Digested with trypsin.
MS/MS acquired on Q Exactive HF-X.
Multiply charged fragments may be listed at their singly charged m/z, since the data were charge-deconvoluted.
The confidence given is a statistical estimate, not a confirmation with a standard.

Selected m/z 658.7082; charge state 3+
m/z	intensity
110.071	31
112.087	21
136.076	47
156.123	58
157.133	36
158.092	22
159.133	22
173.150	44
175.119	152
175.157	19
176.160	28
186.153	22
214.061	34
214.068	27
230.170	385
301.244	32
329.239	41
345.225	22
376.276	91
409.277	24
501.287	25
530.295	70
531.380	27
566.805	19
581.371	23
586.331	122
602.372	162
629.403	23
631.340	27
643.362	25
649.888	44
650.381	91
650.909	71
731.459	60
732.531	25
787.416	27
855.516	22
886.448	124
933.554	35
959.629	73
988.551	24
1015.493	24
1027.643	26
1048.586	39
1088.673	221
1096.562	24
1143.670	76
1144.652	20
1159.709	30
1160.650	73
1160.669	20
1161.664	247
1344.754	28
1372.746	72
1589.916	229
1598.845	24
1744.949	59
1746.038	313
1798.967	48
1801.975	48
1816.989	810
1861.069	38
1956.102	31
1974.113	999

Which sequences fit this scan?
[Acetyl]-ADGK[TMT6plex]AGDEK[TMT6plex]PEK[TMT6plex] (prob. 0.99)

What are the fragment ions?
1974.113 is prec | 230.170 is tag ion | 1746.038 is y10 | 1088.673 is y5 | 602.372 is y3 | 886.448 is b7 | 376.276 is y1 | 959.629 is y4 | 1372.746 is b9 | 1861.069 is y11 | 1344.754 is a9 | 643.362 is b4 | 1015.493 is b8 | 1598.845 is b11

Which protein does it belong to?
PEST proteolytic signal-containing nuclear protein (PCNP, Q8WW12), residues 2 to 13.